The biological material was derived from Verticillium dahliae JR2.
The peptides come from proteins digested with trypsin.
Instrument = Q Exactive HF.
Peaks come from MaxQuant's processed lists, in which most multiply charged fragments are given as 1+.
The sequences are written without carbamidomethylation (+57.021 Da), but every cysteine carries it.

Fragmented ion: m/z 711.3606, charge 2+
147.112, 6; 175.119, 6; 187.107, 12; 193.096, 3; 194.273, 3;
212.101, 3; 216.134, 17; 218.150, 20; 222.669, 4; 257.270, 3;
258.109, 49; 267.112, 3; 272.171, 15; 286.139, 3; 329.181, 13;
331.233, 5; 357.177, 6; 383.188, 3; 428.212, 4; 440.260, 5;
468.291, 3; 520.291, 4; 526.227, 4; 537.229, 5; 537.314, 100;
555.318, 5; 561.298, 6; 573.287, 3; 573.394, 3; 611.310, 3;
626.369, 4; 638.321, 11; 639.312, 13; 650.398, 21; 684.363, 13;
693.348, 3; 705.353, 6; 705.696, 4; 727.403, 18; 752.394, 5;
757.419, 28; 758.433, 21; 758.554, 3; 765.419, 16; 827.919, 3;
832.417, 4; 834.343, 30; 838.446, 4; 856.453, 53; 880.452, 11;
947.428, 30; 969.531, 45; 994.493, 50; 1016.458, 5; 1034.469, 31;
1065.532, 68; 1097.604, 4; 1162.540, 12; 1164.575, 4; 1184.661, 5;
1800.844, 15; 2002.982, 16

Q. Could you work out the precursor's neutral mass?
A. A neutral mass of 1420.707 Da follows from (m/z − 1.00728) × 2.

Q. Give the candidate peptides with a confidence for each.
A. AADVANDDLPPAPR
Certainty: 0.90
Lower-ranked matches: none close

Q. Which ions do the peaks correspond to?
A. y5 = 537.314 | y10 = 1065.532 | y9 = 994.493 | b3 = 258.109 | y6 = 650.398 | y7 = 765.419 | y2 = 272.171 | a4 = 329.181 | y8 = 880.452 | b4 = 357.177 | y1 = 175.119 | y4 = 440.260 | y5-NH3 = 520.291 | b5 = 428.212 | internal ADV = 286.139

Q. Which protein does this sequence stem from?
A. Pyruvate dehydrogenase complex protein X component (VDGE_06414, A0A444RM54), residues 311 to 324 (other genes whose proteins hold it: 1).

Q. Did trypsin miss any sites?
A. None present.